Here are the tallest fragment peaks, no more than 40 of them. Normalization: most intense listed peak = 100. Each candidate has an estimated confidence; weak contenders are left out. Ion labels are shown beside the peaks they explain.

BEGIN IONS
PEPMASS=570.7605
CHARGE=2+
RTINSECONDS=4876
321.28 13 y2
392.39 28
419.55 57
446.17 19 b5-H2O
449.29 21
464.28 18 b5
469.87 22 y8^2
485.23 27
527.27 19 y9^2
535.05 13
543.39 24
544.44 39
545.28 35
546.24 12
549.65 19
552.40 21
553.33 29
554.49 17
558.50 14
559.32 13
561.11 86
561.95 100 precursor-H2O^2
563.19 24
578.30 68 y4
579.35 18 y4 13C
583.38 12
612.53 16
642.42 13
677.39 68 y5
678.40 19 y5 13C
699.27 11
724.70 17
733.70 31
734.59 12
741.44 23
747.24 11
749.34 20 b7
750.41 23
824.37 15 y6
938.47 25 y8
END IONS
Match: SDGGFVWAC[+71.0371]K - moderate, 75%
Precursor neutral mass: 1139.506 Da

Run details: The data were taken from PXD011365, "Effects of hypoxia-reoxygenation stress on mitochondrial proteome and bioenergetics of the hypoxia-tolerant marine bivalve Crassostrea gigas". The sample originates from Magallana gigas. Sample details: material: gill mitochondria; extract: phosphoprotein-enriched mitochondrial proteins. The proteins had been digested by trypsin. Fragmentation: CID. MS2 resolution: low (0.5 m/z tolerance).